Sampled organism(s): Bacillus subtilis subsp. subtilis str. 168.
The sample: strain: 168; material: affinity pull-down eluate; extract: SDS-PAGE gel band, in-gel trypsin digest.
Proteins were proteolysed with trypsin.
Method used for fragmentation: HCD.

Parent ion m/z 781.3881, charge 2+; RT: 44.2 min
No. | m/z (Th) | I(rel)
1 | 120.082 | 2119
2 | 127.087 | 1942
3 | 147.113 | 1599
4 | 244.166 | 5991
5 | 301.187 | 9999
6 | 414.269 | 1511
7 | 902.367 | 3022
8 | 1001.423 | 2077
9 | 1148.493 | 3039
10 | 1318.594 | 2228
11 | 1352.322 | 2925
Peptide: (fo)-RC(cam)EEEGIVFIGPK
Reliability: moderate, 80%
Measured neutral mass: 1560.762 Da
Peaks accounted for: 147.113 -> y1 | 244.166 -> y2 | 301.187 -> y3 | 414.269 -> y4 | 902.367 -> b7 | 1001.423 -> b8 | 1148.493 -> b9 | 1318.594 -> b11 | 120.082 -> imm F